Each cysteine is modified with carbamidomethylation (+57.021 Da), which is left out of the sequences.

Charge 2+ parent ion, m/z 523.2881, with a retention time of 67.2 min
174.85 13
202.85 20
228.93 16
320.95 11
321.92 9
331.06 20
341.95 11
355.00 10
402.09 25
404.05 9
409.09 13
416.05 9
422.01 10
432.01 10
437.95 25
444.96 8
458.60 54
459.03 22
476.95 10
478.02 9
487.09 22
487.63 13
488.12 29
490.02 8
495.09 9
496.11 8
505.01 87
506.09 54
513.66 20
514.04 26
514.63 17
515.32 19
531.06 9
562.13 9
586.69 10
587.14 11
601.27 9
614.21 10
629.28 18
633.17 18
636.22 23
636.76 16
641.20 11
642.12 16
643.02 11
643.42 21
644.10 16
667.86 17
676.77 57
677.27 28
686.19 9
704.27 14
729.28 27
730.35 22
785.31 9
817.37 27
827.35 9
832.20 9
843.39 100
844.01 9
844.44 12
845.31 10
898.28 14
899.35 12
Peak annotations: y3 = 331.06; y4 = 402.09; y6 = 614.21; y7 = 729.28; y8 = 843.39; y9++ = 487.63; b2 = 202.85; b4 = 432.01; b5 = 531.06; b6 = 644.10; a4 = 404.05
Plausible peptides: {"AMNDVLAALK": 0.99}
Modified residues: none; Precursor error: -2.0 ppm; Explained intensity: 21%; Cleavages seen: 7 of 9; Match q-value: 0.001

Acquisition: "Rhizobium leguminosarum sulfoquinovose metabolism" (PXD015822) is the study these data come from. The sample derives from Rhizobium cf. leguminosarum. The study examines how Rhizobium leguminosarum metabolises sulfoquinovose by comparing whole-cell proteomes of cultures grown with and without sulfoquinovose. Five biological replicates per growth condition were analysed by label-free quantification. The sample: material: whole cell lysate; treatment: sulfoquinovose. Digestion protease: trypsin. The measurements used LTQ Orbitrap Elite as the mass spectrometer and CID for fragmentation. MS2 resolution: low (0.5 m/z tolerance).